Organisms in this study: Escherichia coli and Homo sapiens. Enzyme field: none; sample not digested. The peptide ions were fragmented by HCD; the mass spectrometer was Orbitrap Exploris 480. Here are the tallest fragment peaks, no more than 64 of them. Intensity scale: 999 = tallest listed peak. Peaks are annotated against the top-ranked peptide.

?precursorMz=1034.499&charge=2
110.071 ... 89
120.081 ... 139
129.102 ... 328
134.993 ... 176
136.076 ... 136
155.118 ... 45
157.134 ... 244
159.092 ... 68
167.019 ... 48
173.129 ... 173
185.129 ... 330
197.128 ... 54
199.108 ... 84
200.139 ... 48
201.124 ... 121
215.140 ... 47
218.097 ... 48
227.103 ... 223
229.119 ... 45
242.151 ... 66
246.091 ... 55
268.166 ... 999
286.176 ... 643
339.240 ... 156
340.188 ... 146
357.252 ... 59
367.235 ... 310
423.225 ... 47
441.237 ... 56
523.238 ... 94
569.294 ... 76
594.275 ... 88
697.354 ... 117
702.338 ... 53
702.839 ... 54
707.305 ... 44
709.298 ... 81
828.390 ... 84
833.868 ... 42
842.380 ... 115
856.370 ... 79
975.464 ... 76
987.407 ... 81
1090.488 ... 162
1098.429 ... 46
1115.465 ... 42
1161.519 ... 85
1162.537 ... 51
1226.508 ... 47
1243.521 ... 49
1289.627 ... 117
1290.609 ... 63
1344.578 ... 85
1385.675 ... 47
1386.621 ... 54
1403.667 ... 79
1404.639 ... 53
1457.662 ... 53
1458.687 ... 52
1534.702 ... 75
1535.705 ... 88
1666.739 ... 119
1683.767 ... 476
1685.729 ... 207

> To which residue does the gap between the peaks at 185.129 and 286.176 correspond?
Between the peaks lies a gap of 101.047, matching threonine (T), for which the residue mass is 101.048.

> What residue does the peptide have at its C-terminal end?
M, that is, methionine.

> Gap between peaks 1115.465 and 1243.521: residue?
They sit 128.056 apart, and that matches glutamine (Q) (residue mass 128.059).

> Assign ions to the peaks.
{"268.17": "b3-H2O+", "286.18": "b3+", "1683.77": "y14+", "185.13": "b2+", "367.24": "b4-H2O+", "157.13": "a2+", "227.10": "int(PE)", "173.13": "int(TV-CO)", "340.19": "int(PEL)", "120.08": "Imm-F", "201.12": "int(TV)", "1666.74": "y14-NH3+", "697.35": "int(PELTQQ)", "842.38": "y14++", "523.24": "y4+", "594.28": "y5+", "1344.58": "y11+", "199.11": "int(PE-CO)", "987.41": "y8+", "709.30": "y6+", "856.37": "y7+", "569.29": "int(PELTQ)", "441.24": "int(PELT)", "246.09": "int(NM)", "197.13": "int(VP)", "1457.66": "y12+", "1243.52": "y10+", "200.14": "int(AK)", "218.10": "int(NM-CO)", "215.14": "int(LT)", "1226.51": "y10-NH3+", "833.87": "y14-NH3++", "1115.47": "y9+"}

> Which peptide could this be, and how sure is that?
ALTVPELTQQMFDAKNMM
Assignment confidence: 99%
Other contenders: nothing close

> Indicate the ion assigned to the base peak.
m/z 268.166 is labelled b3-H2O+, which refers to the first 3 residues (ALT), charge 1+ after loss of water.

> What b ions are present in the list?
b2 and b3.

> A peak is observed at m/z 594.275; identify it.
m/z 594.275 corresponds to y5+, i.e. the last 5 residues (AKNMM), charge 1+.

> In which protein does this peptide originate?
Tubulin beta-3 chain (TUBB3, Q13509, Homo sapiens), residues 283 to 300; the same sequence is also encoded elsewhere (other genes: 2).